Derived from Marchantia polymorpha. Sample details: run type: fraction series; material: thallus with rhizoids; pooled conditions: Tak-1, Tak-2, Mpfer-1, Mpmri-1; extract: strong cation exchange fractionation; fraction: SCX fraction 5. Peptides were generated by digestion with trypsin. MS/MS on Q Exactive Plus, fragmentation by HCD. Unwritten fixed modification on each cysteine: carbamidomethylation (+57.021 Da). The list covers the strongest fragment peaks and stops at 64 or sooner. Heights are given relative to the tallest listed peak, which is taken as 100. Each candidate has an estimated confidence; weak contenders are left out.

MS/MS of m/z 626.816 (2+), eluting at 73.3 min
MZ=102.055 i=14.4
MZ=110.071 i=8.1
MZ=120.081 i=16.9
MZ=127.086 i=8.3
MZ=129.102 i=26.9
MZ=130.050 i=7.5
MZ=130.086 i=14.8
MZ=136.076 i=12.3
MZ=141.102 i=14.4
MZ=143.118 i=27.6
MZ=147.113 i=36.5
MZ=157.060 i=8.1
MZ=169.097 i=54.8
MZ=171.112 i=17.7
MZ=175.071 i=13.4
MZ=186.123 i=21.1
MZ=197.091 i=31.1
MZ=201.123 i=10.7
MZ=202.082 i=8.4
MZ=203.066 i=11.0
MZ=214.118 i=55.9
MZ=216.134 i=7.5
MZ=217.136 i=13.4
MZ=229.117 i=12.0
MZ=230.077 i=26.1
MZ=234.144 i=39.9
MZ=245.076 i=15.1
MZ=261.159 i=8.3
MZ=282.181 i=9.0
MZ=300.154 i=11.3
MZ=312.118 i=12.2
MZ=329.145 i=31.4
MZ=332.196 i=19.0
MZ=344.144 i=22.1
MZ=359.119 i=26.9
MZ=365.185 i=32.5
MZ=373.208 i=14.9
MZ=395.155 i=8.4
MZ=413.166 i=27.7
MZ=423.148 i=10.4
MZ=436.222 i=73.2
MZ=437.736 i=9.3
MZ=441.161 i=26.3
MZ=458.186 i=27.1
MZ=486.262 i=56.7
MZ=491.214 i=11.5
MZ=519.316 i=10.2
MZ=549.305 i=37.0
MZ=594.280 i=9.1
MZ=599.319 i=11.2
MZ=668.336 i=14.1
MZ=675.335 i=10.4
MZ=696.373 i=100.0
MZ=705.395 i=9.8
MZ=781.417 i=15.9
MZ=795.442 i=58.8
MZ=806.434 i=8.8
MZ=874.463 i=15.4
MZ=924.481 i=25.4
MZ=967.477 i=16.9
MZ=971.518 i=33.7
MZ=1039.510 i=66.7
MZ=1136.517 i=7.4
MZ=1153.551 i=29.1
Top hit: VNDEVFIAMSK 99%
Molecular formula: C55H89N13O18S; Calculated mass: 1251.6169 Da; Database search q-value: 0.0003; Residues whose order the peaks leave open: none
Peak annotations:
immonium E: 102.055
immonium F: 120.081
y1-H2O: 129.102
y1-NH3: 130.086
y1: 147.113
a2: 186.123
b2-NH3: 197.091
internal EV-CO: 201.123
internal ND-CO: 202.082
b2: 214.118
y2-H2O: 216.134
internal EV: 229.117
internal ND: 230.077
y2: 234.144
internal DE: 245.076
internal FI: 261.159
b3-NH3: 312.118
b3: 329.145
internal FIA: 332.196
internal DEV: 344.144
internal NDE: 359.119
y3: 365.185
y4: 436.222
b4-NH3: 441.161
b4: 458.186
internal DEVF: 491.214
y5: 549.305
y6: 696.373
y7: 795.442
y8: 924.481
y9: 1039.510
y10-NH3: 1136.517
y10: 1153.551